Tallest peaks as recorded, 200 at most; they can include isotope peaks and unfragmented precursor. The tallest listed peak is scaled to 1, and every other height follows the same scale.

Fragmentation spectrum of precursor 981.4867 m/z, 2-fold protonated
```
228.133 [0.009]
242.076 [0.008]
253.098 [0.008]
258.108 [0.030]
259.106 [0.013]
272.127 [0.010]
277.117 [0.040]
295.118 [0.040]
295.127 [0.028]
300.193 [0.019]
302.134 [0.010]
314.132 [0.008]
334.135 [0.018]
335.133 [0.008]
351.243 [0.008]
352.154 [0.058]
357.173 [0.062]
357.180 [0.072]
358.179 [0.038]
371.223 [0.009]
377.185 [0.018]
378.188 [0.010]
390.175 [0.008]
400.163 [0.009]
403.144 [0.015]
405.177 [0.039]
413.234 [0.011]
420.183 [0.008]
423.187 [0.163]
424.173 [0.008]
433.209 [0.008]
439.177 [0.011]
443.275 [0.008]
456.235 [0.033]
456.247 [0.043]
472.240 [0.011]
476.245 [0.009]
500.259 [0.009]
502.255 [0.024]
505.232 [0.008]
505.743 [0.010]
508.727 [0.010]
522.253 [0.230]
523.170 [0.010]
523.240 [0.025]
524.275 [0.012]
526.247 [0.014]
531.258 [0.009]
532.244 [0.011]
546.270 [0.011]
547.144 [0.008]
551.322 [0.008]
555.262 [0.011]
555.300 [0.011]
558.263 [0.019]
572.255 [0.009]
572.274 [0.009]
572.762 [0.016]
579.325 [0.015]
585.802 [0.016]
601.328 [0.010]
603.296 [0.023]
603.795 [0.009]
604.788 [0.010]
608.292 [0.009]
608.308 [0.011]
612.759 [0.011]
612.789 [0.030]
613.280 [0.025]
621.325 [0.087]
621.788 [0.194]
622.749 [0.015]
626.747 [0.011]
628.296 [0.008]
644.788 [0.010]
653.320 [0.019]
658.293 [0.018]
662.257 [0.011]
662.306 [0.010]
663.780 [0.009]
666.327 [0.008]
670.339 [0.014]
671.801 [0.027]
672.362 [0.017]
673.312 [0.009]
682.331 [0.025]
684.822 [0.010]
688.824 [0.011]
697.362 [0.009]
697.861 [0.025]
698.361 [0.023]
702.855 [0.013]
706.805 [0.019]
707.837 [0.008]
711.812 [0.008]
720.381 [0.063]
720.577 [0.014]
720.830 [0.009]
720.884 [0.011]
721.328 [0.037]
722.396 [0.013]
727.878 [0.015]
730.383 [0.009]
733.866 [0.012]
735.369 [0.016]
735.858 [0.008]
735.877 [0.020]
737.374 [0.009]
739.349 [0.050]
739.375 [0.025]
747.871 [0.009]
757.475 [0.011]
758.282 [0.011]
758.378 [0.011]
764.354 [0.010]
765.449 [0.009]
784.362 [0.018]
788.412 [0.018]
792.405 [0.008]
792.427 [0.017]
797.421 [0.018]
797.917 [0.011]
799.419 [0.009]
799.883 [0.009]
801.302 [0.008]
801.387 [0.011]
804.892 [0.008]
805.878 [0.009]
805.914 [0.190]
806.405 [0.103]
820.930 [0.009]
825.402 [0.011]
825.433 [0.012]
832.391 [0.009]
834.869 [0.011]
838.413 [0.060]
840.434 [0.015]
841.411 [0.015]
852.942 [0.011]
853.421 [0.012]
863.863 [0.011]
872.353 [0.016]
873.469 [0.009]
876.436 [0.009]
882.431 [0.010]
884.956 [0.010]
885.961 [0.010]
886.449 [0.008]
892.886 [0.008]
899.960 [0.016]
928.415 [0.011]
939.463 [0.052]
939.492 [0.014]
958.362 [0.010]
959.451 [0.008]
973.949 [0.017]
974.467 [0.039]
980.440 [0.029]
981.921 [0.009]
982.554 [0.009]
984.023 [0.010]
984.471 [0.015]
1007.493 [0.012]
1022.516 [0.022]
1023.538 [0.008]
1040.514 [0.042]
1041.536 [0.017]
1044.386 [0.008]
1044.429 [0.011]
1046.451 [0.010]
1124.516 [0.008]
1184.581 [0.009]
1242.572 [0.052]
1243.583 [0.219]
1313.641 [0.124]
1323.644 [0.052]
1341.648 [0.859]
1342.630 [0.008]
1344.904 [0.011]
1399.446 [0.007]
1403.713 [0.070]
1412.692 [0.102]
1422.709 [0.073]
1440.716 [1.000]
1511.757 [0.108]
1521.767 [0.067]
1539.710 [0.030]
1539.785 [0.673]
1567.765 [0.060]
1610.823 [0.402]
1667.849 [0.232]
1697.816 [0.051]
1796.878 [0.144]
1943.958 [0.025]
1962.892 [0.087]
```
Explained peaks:
- b15, 1440.716
- b14, 1341.648
- b16, 1539.785
- b17, 1610.823
- b18, 1667.849
- y5, 522.253
- b13++, 621.788
- b17++, 805.914
- y4, 423.187
- b19, 1796.878
- a14, 1313.641
- y6, 621.325
- b15-H2O, 1422.709
- b16-H2O, 1521.767
- y7, 720.381
- int(VAGE), 357.173
- b9, 838.413
- y3, 352.154
- b13, 1242.572
- b14-H2O, 1323.644
- b10, 939.463
- b8, 739.349
- b11, 1040.514
- y2-H2O, 277.117
- y4-H2O, 405.177
- int(AGE), 258.108
- b13-H2O++, 612.789
- y2, 295.127
- b7, 682.331
- b11-H2O, 1022.516
- b3, 300.193
- y3-H2O, 334.135
- b6, 579.325
- b18-H2O++, 825.433
- b12-H2O++, 555.262
- int(SDV), 302.134
- y18++, 882.431
- int(VAG), 228.133
- b4, 371.223
Leading candidate: VVTAAHCGVTTSDVVVAGEF
How sure: 99%
PTMs: none
Backbone bonds with an ion: 16 of 19
Precursor neutral mass: 1960.959 Da

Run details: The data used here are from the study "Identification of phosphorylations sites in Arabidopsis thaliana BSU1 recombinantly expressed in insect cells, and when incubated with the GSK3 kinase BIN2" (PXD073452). Sample from Arabidopsis thaliana. The proteins were cleaved with chymotrypsin.